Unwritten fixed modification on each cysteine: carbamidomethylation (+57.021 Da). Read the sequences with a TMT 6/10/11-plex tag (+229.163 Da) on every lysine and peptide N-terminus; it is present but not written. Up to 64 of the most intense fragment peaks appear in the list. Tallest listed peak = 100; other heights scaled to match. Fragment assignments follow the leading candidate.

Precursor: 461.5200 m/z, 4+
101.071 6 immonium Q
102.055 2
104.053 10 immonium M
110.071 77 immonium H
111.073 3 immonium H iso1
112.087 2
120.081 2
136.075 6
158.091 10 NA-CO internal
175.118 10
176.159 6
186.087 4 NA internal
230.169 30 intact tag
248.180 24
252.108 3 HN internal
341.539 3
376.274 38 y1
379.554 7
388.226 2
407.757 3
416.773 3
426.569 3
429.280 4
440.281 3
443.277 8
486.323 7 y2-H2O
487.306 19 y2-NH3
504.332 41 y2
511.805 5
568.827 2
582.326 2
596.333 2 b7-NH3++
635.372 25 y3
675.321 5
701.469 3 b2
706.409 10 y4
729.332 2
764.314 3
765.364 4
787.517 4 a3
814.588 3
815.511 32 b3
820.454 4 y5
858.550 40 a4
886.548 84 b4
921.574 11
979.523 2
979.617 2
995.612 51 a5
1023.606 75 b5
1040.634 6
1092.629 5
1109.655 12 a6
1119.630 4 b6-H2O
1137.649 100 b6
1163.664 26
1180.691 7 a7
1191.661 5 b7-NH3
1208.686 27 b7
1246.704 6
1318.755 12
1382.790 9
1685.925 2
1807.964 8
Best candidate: KNNAHNAMQK
Assignment confidence: confident
Modifications: only the fixed ones; Elemental formula: C70[13C]12H138N21[15N]3O21S; Theoretical neutral mass: 1842.0503 Da; Error: +0.3 ppm; Explained intensity: 78%; Cleavages seen: 8 of 9; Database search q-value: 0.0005

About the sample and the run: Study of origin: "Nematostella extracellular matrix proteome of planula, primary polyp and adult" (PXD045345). Material from Nematostella vectensis was analysed. The study defines the extracellular matrix proteome (matrisome) of the sea anemone Nematostella vectensis and how it changes across life stages. Decellularized mesoglea from planula larvae (3 dpf), primary polyps (10 dpf) and adults was analysed in biological triplicates by TMT9plex quantitative proteomics with high pH fractionation. Sample details: material: decellularized mesoglea (extracellular matrix). Protein cleavage by trypsin. Acquired on Q Exactive.